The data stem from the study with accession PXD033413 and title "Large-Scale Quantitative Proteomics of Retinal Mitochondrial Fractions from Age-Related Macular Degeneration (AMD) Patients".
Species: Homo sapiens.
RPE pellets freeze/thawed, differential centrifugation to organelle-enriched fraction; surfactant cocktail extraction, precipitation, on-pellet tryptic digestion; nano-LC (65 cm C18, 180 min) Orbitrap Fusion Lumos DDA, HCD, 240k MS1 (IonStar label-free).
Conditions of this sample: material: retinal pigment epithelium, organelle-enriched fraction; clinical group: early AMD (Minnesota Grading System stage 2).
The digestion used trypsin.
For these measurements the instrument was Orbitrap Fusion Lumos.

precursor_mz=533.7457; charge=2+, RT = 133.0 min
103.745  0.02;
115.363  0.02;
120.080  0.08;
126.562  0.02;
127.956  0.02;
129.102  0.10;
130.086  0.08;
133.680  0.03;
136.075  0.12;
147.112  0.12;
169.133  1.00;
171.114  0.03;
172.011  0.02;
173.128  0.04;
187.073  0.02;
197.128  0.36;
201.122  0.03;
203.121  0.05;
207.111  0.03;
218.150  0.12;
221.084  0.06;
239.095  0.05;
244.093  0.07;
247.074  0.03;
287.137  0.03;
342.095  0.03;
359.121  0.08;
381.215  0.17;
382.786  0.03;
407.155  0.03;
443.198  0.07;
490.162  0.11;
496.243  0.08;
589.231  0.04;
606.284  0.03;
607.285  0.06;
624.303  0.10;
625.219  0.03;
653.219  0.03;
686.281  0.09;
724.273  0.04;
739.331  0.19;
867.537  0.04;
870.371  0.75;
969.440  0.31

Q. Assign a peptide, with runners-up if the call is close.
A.
  PVMDQDYAK (99%)

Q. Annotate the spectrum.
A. 129.10 y1-H2O, 130.09 y1-NH3, 136.08 imm(Y), 147.11 y1, 169.13 a2, 197.13 b2, 201.12 y2-NH3, 218.15 y2, 244.09 int DQ, 247.07 int MD, 359.12 int DQD, 381.22 y3, 407.16 int QDY, 443.20 b4, 490.16 int MDQD, 496.24 y4, 624.30 y5, 686.28 b6, 739.33 y6, 870.37 y7, 969.44 y8

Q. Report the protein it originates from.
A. ER membrane protein complex subunit 1 (EMC1, Q8N766), residues 630 to 638.

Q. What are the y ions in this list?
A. y1, y2, y3, y4, y5, y6, y7 and y8.

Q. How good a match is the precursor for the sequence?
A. The expected m/z is 533.7473, making the error -3.0 ppm.

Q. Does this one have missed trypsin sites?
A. No.